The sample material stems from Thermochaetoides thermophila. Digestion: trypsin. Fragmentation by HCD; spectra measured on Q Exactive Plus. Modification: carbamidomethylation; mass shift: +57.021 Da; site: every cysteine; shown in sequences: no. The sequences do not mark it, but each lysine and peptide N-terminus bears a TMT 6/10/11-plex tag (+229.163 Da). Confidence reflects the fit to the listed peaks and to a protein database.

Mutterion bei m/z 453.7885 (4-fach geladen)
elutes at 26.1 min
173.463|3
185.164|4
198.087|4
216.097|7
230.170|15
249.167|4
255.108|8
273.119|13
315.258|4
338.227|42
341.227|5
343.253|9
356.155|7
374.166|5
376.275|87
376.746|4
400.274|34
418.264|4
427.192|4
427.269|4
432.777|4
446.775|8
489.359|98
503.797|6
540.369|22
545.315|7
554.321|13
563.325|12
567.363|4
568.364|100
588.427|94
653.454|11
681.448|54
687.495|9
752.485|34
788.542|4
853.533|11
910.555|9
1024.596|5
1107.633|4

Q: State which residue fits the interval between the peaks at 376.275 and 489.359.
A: It works out to 113.084, which fits leucine or isoleucine (L/I) (residue mass 113.084).

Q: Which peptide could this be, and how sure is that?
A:
#1 IGPALATGNTVVLK	99%

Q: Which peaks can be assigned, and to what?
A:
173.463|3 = unassigned
185.164|4 = unassigned
198.087|4 = int NT-H2O
216.097|7 = int NT
230.170|15 = intact tag
249.167|4 = unassigned
255.108|8 = int TGN-H2O
273.119|13 = int TGN
315.258|4 = a1
338.227|42 = unassigned
341.227|5 = unassigned
343.253|9 = b1
356.155|7 = unassigned
374.166|5 = int TGNT
376.275|87 = y1
376.746|4 = unassigned
400.274|34 = b2
418.264|4 = unassigned
427.192|4 = unassigned
427.269|4 = unassigned
432.777|4 = unassigned
446.775|8 = unassigned
489.359|98 = y2
503.797|6 = unassigned
540.369|22 = a4
545.315|7 = unassigned
554.321|13 = unassigned
563.325|12 = unassigned
567.363|4 = unassigned
568.364|100 = b4
588.427|94 = y3
653.454|11 = a5
681.448|54 = b5
687.495|9 = y4
752.485|34 = b6
788.542|4 = y5
853.533|11 = b7
910.555|9 = b8
1024.596|5 = b9
1107.633|4 = b10-H2O

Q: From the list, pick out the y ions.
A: y1, y2, y3, y4 and y5.

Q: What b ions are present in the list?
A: b1, b2, b4, b5, b6, b7, b8 and b9.

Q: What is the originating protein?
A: aldehyde dehydrogenase (NAD(+)) (CTHT_0006570, G0RYG1, Chaetomium thermophilum), residues 269 to 282.

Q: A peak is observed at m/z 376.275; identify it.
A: At m/z 376.275 the ion is y1, which denotes the last residue (K), charge 1+.